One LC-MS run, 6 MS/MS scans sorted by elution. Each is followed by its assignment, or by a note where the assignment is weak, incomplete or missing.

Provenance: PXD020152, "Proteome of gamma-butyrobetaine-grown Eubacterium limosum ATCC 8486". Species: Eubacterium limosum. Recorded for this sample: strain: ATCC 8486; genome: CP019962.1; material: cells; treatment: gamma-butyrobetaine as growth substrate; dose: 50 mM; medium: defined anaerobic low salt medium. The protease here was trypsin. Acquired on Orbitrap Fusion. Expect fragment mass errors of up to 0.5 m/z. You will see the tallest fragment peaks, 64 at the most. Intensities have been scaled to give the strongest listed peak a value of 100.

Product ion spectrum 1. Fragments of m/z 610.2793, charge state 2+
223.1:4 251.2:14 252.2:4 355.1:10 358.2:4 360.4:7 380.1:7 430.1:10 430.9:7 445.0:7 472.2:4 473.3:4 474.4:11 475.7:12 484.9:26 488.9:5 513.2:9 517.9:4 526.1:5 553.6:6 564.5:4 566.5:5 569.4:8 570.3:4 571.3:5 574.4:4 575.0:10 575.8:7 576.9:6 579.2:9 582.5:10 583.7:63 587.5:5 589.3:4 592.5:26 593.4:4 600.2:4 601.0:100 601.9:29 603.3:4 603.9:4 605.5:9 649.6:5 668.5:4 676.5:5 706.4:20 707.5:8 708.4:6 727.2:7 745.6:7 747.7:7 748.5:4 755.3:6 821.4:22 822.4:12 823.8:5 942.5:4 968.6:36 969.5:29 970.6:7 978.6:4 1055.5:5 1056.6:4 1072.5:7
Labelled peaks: no ion series assigned
Best candidate: none found

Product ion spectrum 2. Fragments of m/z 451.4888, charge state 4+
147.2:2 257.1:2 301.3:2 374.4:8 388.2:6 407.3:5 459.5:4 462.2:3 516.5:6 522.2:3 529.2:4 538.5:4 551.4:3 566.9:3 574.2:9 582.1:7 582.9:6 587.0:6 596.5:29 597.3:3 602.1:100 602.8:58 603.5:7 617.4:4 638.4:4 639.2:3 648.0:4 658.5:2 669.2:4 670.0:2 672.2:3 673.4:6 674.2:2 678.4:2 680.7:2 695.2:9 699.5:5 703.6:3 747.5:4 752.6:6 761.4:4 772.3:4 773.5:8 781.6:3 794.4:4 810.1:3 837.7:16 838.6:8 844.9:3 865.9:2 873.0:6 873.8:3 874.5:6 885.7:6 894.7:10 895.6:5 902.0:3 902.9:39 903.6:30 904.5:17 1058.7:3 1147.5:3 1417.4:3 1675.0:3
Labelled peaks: no ion series assigned
Best candidate: none found

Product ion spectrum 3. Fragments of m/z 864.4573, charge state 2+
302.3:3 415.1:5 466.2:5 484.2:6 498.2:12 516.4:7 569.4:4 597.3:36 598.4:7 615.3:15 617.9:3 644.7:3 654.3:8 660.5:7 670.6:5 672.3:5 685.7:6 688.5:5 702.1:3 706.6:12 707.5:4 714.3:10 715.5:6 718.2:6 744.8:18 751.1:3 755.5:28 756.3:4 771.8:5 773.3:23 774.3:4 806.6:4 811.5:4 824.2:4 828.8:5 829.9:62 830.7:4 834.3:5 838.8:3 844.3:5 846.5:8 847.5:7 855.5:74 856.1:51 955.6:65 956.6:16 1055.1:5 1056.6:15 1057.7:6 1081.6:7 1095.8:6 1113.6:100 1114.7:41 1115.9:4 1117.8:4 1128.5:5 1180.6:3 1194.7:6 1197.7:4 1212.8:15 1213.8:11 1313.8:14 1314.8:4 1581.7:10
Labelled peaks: no ion series assigned
Best candidate: unknown

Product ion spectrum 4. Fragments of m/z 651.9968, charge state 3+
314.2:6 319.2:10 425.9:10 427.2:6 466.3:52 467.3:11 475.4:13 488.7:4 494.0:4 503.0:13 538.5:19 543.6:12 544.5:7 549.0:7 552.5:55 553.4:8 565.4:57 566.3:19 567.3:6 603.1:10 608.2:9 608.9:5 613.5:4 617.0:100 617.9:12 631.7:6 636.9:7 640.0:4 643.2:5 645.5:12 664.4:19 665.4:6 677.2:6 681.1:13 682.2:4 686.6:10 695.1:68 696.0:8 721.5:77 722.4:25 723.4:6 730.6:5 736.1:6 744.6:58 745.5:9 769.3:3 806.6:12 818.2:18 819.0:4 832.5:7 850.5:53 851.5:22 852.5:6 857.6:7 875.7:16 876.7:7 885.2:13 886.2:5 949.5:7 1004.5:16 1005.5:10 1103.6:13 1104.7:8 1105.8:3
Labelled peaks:
  319.2 y3
  425.9 y8^2+
  427.2 b4
  466.3 y4
  467.3 y4 isotope
  475.4 y9^2+
  503.0 b8^2+
  549.0 y10^2+
  552.5 b9^2+
  565.4 y5
  566.3 y5 isotope
  617.0 b10^2+
  645.5 b11^2+
  664.4 y6
  665.4 y6 isotope
  695.1 b12^2+
  721.5 y7
  722.4 y7 isotope
  744.6 b13^2+
  818.2 b14^2+
  832.5 y8-H2O
  850.5 y8
  851.5 y8 isotope
  857.6 b7
  875.7 b15^2+
  885.2 y15^2+
  949.5 y9
  1004.5 b8
  1005.5 b8 isotope
  1103.6 b9
  1104.7 b9 isotope
Best candidate: IANKWDEFVEGVVFDGK selected as M+1 (90%)
PTMs: none; Theoretical neutral mass: 1951.9680 Da; Matched intensity: 78%; Order not fixed by the main ion series: I1-A2, N3-K4, W5-E7, G16-K17

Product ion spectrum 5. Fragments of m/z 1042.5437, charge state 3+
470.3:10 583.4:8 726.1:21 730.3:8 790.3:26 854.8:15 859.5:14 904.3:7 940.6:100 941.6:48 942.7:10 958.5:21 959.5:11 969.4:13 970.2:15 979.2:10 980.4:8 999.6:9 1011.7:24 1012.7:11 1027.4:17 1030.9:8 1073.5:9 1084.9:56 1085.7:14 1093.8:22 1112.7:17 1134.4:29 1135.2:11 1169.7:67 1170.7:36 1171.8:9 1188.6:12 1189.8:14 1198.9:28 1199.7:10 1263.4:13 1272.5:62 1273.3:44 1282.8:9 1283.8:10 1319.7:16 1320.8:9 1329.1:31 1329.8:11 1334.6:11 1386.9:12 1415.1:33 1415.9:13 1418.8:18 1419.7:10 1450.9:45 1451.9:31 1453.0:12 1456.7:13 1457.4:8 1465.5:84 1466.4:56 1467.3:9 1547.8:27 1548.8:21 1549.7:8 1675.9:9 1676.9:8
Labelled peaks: no ion series assigned
Best candidate: unidentified

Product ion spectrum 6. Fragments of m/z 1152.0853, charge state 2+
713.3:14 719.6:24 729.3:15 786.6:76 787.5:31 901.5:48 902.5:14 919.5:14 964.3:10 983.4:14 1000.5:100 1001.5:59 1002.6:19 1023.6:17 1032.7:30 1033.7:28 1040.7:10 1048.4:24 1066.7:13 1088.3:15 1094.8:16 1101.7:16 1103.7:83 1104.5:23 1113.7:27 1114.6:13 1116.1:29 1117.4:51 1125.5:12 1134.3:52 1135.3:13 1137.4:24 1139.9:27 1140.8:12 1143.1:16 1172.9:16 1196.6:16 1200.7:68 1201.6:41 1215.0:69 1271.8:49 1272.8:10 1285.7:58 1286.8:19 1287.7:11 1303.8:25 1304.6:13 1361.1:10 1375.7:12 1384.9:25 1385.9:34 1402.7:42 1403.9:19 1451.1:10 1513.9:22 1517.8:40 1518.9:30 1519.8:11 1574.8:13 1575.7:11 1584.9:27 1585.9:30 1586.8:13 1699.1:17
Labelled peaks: no ion series assigned
Best candidate: unknown